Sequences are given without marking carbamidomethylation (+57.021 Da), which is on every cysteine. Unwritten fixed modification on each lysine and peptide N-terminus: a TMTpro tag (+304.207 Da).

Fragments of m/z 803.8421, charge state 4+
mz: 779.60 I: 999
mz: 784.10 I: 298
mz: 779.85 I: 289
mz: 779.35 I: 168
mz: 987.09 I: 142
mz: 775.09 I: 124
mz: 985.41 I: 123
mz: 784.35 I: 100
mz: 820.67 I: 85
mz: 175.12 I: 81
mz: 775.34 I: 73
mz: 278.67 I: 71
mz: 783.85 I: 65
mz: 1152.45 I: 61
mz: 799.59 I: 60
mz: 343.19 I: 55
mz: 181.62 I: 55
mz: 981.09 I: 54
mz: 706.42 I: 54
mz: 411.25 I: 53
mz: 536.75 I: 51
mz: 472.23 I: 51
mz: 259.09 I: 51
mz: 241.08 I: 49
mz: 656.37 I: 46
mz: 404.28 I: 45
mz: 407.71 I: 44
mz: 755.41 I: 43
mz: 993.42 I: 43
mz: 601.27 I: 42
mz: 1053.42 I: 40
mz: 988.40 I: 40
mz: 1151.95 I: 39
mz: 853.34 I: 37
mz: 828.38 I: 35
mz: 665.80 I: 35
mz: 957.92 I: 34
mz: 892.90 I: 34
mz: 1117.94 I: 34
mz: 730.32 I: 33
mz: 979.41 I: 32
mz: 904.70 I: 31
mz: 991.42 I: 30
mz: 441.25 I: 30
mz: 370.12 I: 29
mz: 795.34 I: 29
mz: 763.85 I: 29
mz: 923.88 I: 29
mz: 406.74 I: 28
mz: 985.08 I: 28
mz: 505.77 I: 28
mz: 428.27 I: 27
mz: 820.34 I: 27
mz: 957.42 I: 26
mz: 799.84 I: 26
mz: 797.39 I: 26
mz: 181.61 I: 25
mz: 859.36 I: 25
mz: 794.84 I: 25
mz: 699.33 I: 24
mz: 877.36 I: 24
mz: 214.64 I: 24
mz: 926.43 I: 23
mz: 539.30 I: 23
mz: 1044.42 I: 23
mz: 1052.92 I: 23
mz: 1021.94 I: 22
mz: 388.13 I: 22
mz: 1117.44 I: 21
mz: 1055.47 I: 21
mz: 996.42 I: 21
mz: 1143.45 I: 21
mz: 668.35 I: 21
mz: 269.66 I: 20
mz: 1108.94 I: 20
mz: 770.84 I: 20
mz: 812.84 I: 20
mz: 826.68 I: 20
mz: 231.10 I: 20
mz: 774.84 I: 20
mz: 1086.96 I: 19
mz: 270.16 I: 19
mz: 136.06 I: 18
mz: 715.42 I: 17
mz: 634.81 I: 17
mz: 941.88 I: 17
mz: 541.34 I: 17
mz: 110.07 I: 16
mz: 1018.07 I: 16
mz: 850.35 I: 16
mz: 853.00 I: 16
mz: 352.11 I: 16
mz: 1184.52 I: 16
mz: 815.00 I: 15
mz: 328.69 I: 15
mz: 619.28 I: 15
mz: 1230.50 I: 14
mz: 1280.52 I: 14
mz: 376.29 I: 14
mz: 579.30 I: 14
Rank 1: VHDRS[Phospho]EEEEEEEEEEEEEQPRR (confidence 99%)
Modifications: phosphorylation on S5 | Formula: C119[13C]7H196N35[15N]2O59P | Calculated monoisotopic mass: 3211.3387 Da
Peak identities:
175.12: y1 +R
428.27: y3 +PR
214.64: y3²⁺
278.67: y4²⁺ +Q
343.19: y5²⁺ +E
407.71: y6²⁺ +E
472.23: y7²⁺ +E
536.75: y8²⁺ +E
601.27: y9²⁺ +E
665.80: y10²⁺ +E
730.32: y11²⁺ +E
794.84: y12²⁺ +E
859.36: y13²⁺ +E
923.88: y14²⁺ +E
988.40: y15²⁺ +E
1052.92: y16²⁺ +E
1117.44: y17²⁺ +E
853.00: y19³⁺ +RS[Phospho]
404.28: b1 +V
541.34: b2 +H
656.37: b3 +D
328.69: b3²⁺
406.74: b4²⁺ +R
619.28: b7²⁺ +S[Phospho]EE
812.84: b10²⁺ +EEE
877.36: b11²⁺ +E
941.88: b12²⁺ +E
411.25: y3-NH3
539.30: y4-NH3
270.16: y4-NH3²⁺
668.35: y5-NH3
797.39: y6-NH3
926.43: y7-NH3
1055.47: y8-NH3
1184.52: y9-NH3
850.35: y13-H2O²⁺
979.41: y15-H2O²⁺
1044.42: y16-NH3²⁺
1108.94: y17-NH3²⁺
1151.95: y18-H3PO4²⁺
441.25: b5-H3PO4²⁺
505.77: b6-H3PO4²⁺
634.81: b8-H3PO4²⁺
699.33: b9-H3PO4²⁺
763.85: b10-H3PO4²⁺
828.38: b11-H3PO4²⁺
892.90: b12-H3PO4²⁺
957.42: b13-H3PO4²⁺
1021.94: b14-H3PO4²⁺
376.29: a1
779.35: precursor-H3PO4⁴⁺
799.59: precursor-NH3⁴⁺
370.12: int. EEE-H2O
388.13: int. EEE
110.07: immonium H
795.34: y12²⁺ isotope
799.84: precursor-NH3⁴⁺ isotope
853.34: y19³⁺ isotope
957.92: b13-H3PO4²⁺ isotope
1053.42: y16²⁺ isotope
1117.94: y17²⁺ isotope
1152.45: y18-H3PO4²⁺ isotope

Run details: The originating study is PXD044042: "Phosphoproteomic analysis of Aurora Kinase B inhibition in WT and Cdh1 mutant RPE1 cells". organism=Homo sapiens. Sample conditions: strain: RPE1; material: cells; tmt mix: wild type and Cdh1 mutant, barasertib and untreated. Digestion enzyme: trypsin. The mass spectrometer used was Orbitrap Eclipse, with HCD as the fragmentation method.